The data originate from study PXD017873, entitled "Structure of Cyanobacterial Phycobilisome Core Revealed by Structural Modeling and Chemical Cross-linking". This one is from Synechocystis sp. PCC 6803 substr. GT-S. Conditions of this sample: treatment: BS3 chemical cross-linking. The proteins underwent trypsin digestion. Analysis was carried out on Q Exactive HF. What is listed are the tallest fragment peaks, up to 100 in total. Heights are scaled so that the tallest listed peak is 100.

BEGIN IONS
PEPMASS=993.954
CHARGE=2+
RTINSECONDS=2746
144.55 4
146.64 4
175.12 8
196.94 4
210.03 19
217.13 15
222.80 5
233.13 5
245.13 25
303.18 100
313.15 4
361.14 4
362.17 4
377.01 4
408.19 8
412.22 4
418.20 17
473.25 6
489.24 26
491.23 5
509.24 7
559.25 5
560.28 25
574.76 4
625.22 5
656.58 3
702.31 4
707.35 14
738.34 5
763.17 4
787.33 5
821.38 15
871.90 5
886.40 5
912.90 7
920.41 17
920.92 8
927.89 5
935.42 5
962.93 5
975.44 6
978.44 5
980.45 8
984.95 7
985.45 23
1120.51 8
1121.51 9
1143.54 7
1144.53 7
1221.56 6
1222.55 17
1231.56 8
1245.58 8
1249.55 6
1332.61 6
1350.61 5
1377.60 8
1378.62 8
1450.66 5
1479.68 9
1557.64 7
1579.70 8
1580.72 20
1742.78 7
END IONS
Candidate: FPYTTQT[+27.9949]QGNNFAADQR
How sure: fairly high
Other possibilities: none close
Elemental formula: C86H123N25O30 | Share of listed intensity explained: 62% | Backbone bonds with an ion: 15 of 16 | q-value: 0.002 | Species: Synechocystis sp. | Order not fixed by the main ion series: Q8-G9
What each peak is:
175.12,y1+
217.13,a2+
245.13,b2+
303.18,y2+
408.19,b3+
418.20,y3+
489.24,y4+
491.23,b4-H2O+
509.24,b4+
560.28,y5+
707.35,y6+
738.34,b6+
821.38,y7+
871.90,y15++
920.41,y16++
935.42,y8+
975.44,y9-NH3+
978.44,b8-NH3+
984.95,prec-H2O++
985.45,prec-NH3++
1120.51,y10+
1121.51,y10+ M+1
1231.56,y11-H2O+
1249.55,y11+
1377.60,y12+
1579.70,y14+
1742.78,y15+